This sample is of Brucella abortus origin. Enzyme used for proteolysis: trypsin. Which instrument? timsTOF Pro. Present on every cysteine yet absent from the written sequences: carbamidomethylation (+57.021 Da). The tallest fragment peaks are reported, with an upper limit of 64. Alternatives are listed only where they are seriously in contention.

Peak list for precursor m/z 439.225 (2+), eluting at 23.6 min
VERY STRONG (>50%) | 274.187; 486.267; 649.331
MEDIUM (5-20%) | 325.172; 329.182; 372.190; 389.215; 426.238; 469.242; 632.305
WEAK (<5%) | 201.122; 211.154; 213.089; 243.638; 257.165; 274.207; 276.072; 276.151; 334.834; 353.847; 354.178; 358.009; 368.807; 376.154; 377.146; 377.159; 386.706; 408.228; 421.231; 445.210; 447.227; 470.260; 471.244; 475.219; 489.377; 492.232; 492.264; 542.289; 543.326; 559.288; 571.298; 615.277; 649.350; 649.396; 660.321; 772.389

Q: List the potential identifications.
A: DIYPDVR
ID confidence: 0.99
Runners-up: none

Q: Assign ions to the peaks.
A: 201.12 = a2 | 213.09 = internal PD | 243.64 = y4++ | 274.19 = y2 | 325.17 = y5++ | 372.19 = y3-NH3 | 376.15 = internal YPD | 389.22 = y3 | 469.24 = y4-NH3 | 475.22 = internal YPDV | 486.27 = y4 | 632.31 = y5-NH3 | 649.33 = y5

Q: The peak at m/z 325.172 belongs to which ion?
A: The peak at m/z 325.172 is y5++: the last 5 residues (YPDVR), charge 2+.

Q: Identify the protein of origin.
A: Hypothetical sulfate ABC transporter, sulfate-binding protein (BruAb1_1330, Q57CH1), residues 296 to 302.